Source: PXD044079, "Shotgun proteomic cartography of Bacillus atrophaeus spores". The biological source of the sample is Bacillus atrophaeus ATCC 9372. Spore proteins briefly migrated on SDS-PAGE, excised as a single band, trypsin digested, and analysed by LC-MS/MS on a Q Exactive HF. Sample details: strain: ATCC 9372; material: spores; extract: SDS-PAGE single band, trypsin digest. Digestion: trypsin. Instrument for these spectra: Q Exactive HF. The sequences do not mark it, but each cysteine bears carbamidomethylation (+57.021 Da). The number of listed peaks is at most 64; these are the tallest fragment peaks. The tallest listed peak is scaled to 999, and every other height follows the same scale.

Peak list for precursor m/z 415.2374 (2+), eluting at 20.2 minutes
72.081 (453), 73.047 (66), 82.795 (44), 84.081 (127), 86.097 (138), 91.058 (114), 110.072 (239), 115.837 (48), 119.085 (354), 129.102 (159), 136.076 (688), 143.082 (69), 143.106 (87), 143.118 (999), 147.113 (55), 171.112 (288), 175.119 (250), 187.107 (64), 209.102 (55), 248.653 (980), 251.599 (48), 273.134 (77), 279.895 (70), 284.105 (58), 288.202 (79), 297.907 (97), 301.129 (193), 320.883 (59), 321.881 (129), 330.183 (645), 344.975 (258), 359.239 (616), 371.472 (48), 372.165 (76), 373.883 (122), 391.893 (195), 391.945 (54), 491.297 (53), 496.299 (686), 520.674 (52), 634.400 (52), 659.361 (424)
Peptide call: AVYHAIR
How sure: 99%
Chemical formula: C38H60N12O9
Theoretical neutral mass: 828.4606 Da
Precursor error: -0.5 ppm
Intensity explained: 74%
Bonds covered: 5 of 6
Source protein: Phosphate acyltransferase (plsX, A0ABM5LW59)
Position in protein: 301-307
Stretches of unproven order: A1-V2
Fragment assignments: 143.118 -> a(2) | 248.653 -> y(4)^2 | 136.076 -> immonium Y | 496.299 -> y(4) | 330.183 -> y(5)^2 | 359.239 -> y(3) | 72.081 -> immonium V | 659.361 -> y(5) | 171.112 -> b(2) | 175.119 -> y(1) | 110.072 -> immonium H | 301.129 -> internal YH | 86.097 -> immonium L/I | 288.202 -> y(2) | 273.134 -> internal YH-CO | 372.165 -> internal YHA | 209.102 -> internal HA